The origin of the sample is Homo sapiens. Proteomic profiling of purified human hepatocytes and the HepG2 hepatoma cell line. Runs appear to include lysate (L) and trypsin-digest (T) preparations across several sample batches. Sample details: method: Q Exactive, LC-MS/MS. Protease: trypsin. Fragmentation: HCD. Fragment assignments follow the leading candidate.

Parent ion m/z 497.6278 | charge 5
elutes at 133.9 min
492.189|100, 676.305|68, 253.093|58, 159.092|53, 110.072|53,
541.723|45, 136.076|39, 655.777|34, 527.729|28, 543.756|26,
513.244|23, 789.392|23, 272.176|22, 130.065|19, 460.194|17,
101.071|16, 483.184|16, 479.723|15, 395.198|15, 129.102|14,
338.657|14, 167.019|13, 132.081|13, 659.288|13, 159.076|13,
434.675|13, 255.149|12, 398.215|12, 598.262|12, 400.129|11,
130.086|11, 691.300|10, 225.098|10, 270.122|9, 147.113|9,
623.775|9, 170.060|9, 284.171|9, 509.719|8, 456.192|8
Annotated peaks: {"101.071": "immonium Q", "110.072": "immonium H", "129.102": "y1-H2O", "130.086": "y1-NH3", "136.076": "immonium Y", "147.113": "y1", "159.092": "immonium W", "225.098": "a2", "253.093": "b2", "284.171": "y2", "338.657": "y5++", "395.198": "y6++", "398.215": "y3", "400.129": "b3", "434.675": "b7++", "479.723": "y7-NH3++", "483.184": "b8-H2O++", "492.189": "b8++", "513.244": "y4", "541.723": "b9++", "543.756": "y8-NH3++", "598.262": "b10++", "655.777": "b11++", "676.305": "y5", "691.300": "b12++", "789.392": "y6"}
Top hit: DHM(+15.99)VTMHDVLDAQWLYDNHK
P(correct): 90%
Could also be: DHMVTM(+15.99)HDVLDAQWLYDNHK [5%]
Localization is not certain.
Elemental formula: C108H158N30O34S2
Precursor error: +1.1 ppm
From protein: H/ACA ribonucleoprotein complex subunit DKC1 (DKC1, O60832)
Taxon: Homo sapiens
Order taken from the database: D1-H2, V4-H7, Q13-W14